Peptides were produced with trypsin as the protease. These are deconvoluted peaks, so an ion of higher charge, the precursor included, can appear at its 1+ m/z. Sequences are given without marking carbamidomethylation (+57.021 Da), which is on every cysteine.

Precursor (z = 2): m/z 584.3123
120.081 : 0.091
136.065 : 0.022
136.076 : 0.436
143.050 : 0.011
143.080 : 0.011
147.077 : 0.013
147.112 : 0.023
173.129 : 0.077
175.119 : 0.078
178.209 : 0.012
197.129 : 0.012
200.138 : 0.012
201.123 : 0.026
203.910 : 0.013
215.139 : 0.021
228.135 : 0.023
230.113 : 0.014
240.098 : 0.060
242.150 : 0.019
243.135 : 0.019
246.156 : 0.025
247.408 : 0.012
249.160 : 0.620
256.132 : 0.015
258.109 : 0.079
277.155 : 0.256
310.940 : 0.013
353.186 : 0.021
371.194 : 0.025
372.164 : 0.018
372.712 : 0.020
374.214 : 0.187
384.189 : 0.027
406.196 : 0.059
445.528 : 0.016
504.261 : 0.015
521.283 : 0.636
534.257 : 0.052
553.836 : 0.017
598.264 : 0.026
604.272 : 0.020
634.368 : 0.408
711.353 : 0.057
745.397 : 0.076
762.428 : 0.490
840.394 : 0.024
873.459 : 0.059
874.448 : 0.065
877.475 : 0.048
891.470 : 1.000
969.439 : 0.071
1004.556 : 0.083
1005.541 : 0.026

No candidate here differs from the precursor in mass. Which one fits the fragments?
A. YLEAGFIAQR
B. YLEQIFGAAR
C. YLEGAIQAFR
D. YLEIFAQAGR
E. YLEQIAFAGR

Answer: B

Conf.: 0.99
Labelled peaks:
mz,ion
120.081,F immonium
136.076,Y immonium
143.080,internal AA
175.119,y1
215.139,internal LE-CO
230.113,internal EQ-CO
240.098,internal EQ-H2O
242.150,internal QI
243.135,internal LE
246.156,y2
249.160,a2
258.109,internal EQ
277.155,b2
371.194,internal LEQ
374.214,y4
406.196,b3
504.261,y5-NH3
521.283,y5
534.257,b4
634.368,y6
745.397,y7-NH3
762.428,y7
873.459,y8-H2O
874.448,y8-NH3
891.470,y8
1004.556,y9